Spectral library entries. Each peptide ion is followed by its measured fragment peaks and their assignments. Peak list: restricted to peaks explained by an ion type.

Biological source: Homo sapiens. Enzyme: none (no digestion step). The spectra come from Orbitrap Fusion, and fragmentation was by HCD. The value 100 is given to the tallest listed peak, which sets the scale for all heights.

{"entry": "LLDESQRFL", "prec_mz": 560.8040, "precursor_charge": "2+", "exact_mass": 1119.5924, "msms": [[84.044,14,"immonium E-18"],[86.096,100,"immonium L/I"],[101.071,13,"immonium Q"],[120.081,10,"immonium F"],[132.102,15,"y1"],[199.181,30,"a2"],[227.176,12,"b2"],[342.203,4,"b3"],[435.272,4,"y3"],[495.257,7,"b8^2+"],[563.330,4,"y4"],[650.362,14,"y5"],[779.404,16,"y6"],[894.431,62,"y7"],[1007.514,10,"y8"]]}
ID confidence: 99%

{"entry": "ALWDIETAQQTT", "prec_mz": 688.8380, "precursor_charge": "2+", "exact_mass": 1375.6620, "msms": [[101.071,17,"immonium Q"],[120.065,25,"y1"],[157.134,42,"a2"],[159.092,100,"immonium W"],[185.129,28,"b2"],[200.103,14,"internal AQ"],[201.124,14,"internal DI-28"],[203.103,26,"y2-18"],[221.113,45,"y2"],[229.118,8,"internal DI"],[243.134,8,"internal IE"],[257.124,11,"internal QQ"],[301.151,9,"internal TAQ"],[302.114,50,"internal WD"],[331.162,20,"y3-18"],[349.172,24,"y3"],[371.208,15,"b3"],[415.198,22,"internal LWD"],[429.207,12,"internal TAQQ"],[459.218,15,"y4-18"],[477.230,28,"y4"],[486.235,58,"b4"],[530.255,21,"y5-18"],[548.268,13,"y5"],[571.325,16,"a5"],[599.320,72,"b5"],[631.305,13,"y6-18"],[649.315,77,"y6"],[679.833,88,"precursor-18^2+"],[728.362,89,"b6"],[760.347,13,"y7-18"],[778.357,71,"y7"],[811.397,9,"b7-18"],[829.409,27,"b7"],[882.435,17,"b8-18"],[891.442,10,"y8"],[900.446,32,"b8"],[1006.467,11,"y9"],[1028.505,24,"b9"],[1156.562,38,"b10"],[1257.608,8,"b11"]]}
ID confidence: 99%

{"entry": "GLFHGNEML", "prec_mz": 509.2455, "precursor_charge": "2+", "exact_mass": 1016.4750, "msms": [[84.044,10,"immonium E-18"],[86.096,100,"immonium L/I"],[102.055,8,"immonium E"],[104.053,35,"immonium M"],[110.071,28,"immonium H"],[120.081,16,"immonium F"],[132.102,56,"y1"],[143.118,9,"a2"],[171.113,4,"b2"],[195.088,5,"internal HG"],[263.143,8,"y2"],[285.135,7,"internal FH"],[438.175,4,"internal HGNE"],[443.700,13,"b8^2+"],[455.242,4,"b4"],[626.307,7,"b6"],[727.355,6,"a7"],[755.349,49,"b7"],[886.390,44,"b8"]]}
ID confidence: 99%

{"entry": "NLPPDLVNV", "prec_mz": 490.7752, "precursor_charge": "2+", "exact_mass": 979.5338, "msms": [[86.096,100,"immonium L/I"],[87.055,18,"a1"],[118.086,25,"y1"],[200.140,84,"a2"],[213.087,16,"internal PD"],[214.119,7,"y2-18"],[215.103,18,"y2-17"],[228.135,39,"b2"],[232.129,44,"y2"],[310.140,43,"internal PPD"],[325.188,10,"b3"],[326.172,13,"internal PDL"],[423.225,39,"internal LPPD"],[522.293,27,"internal PPDLV"],[537.267,6,"b5"],[622.354,8,"a6"],[636.335,23,"internal PPDLVN"],[650.351,26,"b6"],[721.424,8,"a7"],[732.394,5,"b7-17"],[736.389,12,"y7-17"],[749.419,44,"b7"],[753.414,90,"y7"],[863.461,16,"b8"]]}
ID confidence: 99%

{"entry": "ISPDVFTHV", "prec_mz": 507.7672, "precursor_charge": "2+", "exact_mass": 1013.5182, "msms": [[86.096,68,"immonium L/I"],[110.071,25,"immonium H"],[118.086,5,"y1"],[120.081,3,"immonium F"],[173.128,18,"a2"],[185.092,6,"internal SP"],[201.123,24,"b2"],[211.119,2,"internal TH-28"],[213.087,15,"internal PD"],[237.135,2,"y2-18"],[239.114,9,"internal TH"],[255.145,16,"y2"],[312.156,6,"internal PDV"],[356.193,7,"y3"],[407.709,100,"y7^2+"],[451.225,7,"y8^2+"],[498.759,4,"precursor-18^2+"],[503.262,8,"y4"],[602.330,8,"y5"],[697.333,4,"internal PDVFTH"],[717.357,12,"y6"],[814.409,34,"y7"],[901.440,6,"y8"]]}
ID confidence: 99%

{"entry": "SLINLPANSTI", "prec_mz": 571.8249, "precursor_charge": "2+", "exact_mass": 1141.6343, "msms": [[86.096,100,"immonium L/I"],[87.055,6,"immonium N"],[132.102,34,"y1"],[141.102,6,"internal PA-28"],[169.097,8,"internal PA"],[173.129,35,"a2"],[200.139,5,"internal IN-28"],[201.124,23,"b2"],[228.135,14,"internal IN"],[233.150,11,"y2"],[283.140,15,"internal PAN"],[296.198,4,"b3-18"],[314.208,12,"b3"],[341.219,5,"internal LIN"],[370.172,7,"internal PANS"],[410.241,7,"b4-18"],[428.251,13,"b4"],[513.340,7,"a5"],[523.324,5,"b5-18"],[524.309,14,"b5-17"],[541.335,46,"b5"],[562.817,6,"precursor-18^2+"],[584.304,5,"y6-18"],[585.290,4,"y6-17"],[602.315,91,"y6"],[715.399,8,"y7"],[829.441,7,"y8"],[910.497,5,"b9"],[993.529,4,"b10-18"]]}
ID confidence: 99%